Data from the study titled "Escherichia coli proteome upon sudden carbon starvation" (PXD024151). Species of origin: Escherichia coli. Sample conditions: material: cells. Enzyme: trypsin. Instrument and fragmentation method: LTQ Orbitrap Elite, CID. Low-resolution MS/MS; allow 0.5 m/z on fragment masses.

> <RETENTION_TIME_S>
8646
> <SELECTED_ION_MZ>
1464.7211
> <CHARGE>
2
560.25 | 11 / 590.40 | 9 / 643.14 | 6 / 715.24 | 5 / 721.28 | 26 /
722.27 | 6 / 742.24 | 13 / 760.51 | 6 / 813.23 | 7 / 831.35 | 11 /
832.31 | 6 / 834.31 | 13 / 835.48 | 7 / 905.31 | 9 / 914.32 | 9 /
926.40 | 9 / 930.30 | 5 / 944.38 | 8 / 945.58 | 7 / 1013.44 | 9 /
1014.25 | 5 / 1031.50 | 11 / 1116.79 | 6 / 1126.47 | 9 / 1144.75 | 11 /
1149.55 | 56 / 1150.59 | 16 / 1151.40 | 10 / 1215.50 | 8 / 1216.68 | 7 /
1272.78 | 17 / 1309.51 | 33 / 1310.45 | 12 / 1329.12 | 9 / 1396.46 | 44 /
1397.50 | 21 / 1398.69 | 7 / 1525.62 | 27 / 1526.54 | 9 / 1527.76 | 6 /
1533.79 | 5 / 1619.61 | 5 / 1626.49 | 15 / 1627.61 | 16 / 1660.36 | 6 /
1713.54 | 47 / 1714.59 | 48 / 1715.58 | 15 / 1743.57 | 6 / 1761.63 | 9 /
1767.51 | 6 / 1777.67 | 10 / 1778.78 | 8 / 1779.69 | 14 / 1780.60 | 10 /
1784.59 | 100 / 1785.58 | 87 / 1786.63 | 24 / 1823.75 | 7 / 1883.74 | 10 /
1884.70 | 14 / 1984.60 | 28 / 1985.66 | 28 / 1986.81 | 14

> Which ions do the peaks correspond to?
590.40 [y5], 721.28 [y6 +M], 834.31 [y7 +I], 905.31 [y8 +A], 1149.55 [y10 +PF], 1309.51 [y11 +C[Carbamidomethyl]], 1396.46 [y12 +S], 1525.62 [y13 +E], 1626.49 [y14 +T], 1713.54 [y15 +S], 1784.59 [y16 +A], 1883.74 [y17 +V], 1984.60 [y18 +T], 1272.78 [y23 2+], 1329.12 [y24 2+ +I], 831.35 [b8], 944.38 [b9 +I], 1215.50 [b12 +TVA], 1619.61 [b16], 1779.69 [b17 +C[Carbamidomethyl]], 1767.51 [y16-NH3], 813.23 [b8-H2O], 926.40 [b9-H2O], 1126.47 [b11-H2O], 1761.63 [b17-H2O], 722.27 [y6 isotope], 832.31 [b8 isotope], 835.48 [y7 isotope], 1150.59 [y10 isotope], 1216.68 [b12 isotope], 1310.45 [y11 isotope], 1397.50 [y12 isotope], 1526.54 [y13 isotope], 1627.61 [y14 isotope], 1714.59 [y15 isotope], 1780.60 [b17 isotope], 1785.58 [y16 isotope], 1985.66 [y18 isotope]

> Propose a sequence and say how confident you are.
VTAIPSDFITVASTESC[Carbamidomethyl]PFAIMANEEK (very likely, 90%)

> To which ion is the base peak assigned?
The ion y16 accounts for m/z 1784.59: the last 16 residues (ASTESCPFAIMANEEK), charge 1+.

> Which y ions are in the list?
y5, y6, y7, y8, y10, y11, y12, y13, y14, y15, y16, y17, y18, y23 and y24.

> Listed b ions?
b8, b9, b12, b16 and b17.

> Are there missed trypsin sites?
No site was missed.